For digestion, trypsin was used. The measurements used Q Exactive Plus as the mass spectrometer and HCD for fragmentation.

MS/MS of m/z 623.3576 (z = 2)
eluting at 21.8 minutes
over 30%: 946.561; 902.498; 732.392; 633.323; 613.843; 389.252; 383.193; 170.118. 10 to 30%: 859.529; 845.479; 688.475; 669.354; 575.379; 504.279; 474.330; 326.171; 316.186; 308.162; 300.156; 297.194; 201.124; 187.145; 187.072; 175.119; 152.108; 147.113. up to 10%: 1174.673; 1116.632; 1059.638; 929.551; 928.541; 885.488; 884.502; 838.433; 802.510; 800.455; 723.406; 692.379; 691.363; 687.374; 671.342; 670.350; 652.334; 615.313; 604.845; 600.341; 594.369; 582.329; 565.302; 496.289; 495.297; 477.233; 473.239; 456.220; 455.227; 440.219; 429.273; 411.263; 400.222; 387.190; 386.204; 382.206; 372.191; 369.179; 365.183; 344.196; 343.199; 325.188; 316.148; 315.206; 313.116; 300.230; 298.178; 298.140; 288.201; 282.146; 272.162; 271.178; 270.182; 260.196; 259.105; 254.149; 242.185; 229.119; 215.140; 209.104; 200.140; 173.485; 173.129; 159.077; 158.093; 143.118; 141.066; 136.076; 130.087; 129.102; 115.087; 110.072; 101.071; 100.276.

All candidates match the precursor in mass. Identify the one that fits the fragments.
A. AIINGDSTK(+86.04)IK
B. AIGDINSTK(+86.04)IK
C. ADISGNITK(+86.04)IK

Option C, ADISGNITK(+86.04)IK.

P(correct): 0.90
Ions assigned: y1 (147.11); y2 (260.20); y3 (474.33); y4 (575.38); y6 (802.51); y7 (859.53); y8 (946.56); y9 (1059.64); y10 (1174.67); b2 (187.07); b3 (300.16); b4 (387.19); b7 (671.34); y1-H2O (129.10); y1-NH3 (130.09); b3-H2O (282.15); b4-H2O (369.18); a2 (159.08); a3 (272.16); internal SGN (259.11); internal ISGN (372.19); internal GNIT (386.20); internal ITK(+86.04)-H2O (411.26); internal ITK(+86.04) (429.27)